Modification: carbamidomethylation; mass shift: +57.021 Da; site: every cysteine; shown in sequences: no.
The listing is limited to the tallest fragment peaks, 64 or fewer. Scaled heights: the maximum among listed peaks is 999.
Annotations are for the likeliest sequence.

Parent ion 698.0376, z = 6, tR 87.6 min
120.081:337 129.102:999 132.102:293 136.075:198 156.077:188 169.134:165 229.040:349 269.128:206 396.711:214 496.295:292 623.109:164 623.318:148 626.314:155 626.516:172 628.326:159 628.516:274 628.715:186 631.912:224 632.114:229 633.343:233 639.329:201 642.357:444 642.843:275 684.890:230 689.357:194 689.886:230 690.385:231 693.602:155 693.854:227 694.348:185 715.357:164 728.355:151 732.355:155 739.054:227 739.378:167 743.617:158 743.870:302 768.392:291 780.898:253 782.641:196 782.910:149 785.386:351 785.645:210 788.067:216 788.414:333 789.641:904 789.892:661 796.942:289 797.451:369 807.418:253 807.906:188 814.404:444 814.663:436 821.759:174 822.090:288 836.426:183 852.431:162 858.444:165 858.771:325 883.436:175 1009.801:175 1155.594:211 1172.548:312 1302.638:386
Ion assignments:
- y1, 132.10
- y7, 728.36
- b11^2, 642.84
- b14^2, 797.45
- y6-H2O, 623.32
- b3-H2O^2, 169.13
- b12-H2O^2, 690.39
- imm F, 120.08
Match: KLLEGEEN[Deamidated]RITIPVQTFSNLQIRETSLDTKSVSEGHL
How sure: very low
Close rivals: KLLEGEENRITIPVQTFSN[Deamidated]LQIRETSLDTKSVSEGHL - very low; KLLEGEENRITIPVQTFSNLQIRETSLDTKSVSEGHL picked at isotope +1 - very low
Precursor neutral mass: 4182.182 Da

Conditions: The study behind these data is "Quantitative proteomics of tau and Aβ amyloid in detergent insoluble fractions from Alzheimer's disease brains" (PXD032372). Species sampled: Homo sapiens. Recorded for this sample: material: frontal cortex; clinical group: Alzheimer's disease. The peptides come from proteins digested with Lys-N. The fragmentation method was HCD, and the measurements were made on Orbitrap Eclipse.